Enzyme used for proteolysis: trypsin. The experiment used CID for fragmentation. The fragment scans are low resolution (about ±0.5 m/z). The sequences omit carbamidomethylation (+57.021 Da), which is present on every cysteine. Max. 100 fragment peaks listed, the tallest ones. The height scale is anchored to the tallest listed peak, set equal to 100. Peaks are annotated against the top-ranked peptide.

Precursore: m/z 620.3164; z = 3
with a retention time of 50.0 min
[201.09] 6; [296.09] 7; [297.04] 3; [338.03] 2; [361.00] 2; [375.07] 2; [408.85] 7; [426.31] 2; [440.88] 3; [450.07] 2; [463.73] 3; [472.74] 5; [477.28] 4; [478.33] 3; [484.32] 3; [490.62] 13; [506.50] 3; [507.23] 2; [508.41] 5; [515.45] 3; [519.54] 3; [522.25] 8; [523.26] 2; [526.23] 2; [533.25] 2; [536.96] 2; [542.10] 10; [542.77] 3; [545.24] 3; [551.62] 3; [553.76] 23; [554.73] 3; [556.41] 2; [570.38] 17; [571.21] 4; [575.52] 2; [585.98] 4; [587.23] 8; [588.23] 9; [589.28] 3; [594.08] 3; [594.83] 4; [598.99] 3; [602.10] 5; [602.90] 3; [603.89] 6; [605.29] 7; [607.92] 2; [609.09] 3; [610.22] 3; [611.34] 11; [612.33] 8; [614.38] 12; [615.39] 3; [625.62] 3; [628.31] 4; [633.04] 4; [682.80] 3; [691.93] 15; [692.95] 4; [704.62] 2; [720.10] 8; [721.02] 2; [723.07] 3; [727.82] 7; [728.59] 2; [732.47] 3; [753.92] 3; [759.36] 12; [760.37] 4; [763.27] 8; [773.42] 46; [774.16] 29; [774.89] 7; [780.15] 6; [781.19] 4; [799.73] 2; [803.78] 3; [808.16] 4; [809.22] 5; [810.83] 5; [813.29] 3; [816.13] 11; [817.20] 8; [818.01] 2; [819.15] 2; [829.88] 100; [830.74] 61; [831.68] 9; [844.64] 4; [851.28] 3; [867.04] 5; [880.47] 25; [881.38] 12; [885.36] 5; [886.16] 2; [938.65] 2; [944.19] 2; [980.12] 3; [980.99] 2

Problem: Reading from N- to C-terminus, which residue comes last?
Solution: K (lysine).

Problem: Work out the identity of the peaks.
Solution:
| m/z | ion |
|---|---|
| 816.13 | y(7) |
| 570.38 | y(10) 2+ +SHV |
| 691.93 | y(12) 2+ +QD |
| 773.42 | y(13) 2+ +Y |
| 829.88 | y(14) 2+ +L |
| 553.76 | y(14) 3+ |
| 880.47 | y(15) 2+ +T |
| 201.09 | b(2) +VT |
| 477.28 | b(4) +LY |
| 605.29 | b(5) +Q |
| 522.25 | b(9) 2+ |
| 588.23 | b(5)-NH3 |
| 614.38 | p-H2O 3+ |
| 589.28 | b(5)-NH3 isotope |

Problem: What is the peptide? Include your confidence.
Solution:
* VTLYQDSHVPDNFVPK	0.99

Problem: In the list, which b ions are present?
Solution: b2, b4, b5 and b9.

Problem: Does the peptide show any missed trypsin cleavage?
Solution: No.

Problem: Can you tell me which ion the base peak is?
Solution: The peak at m/z 829.88 comes from y(14) 2+, that is, the last 14 residues (LYQDSHVPDNFVPK), charge 2+.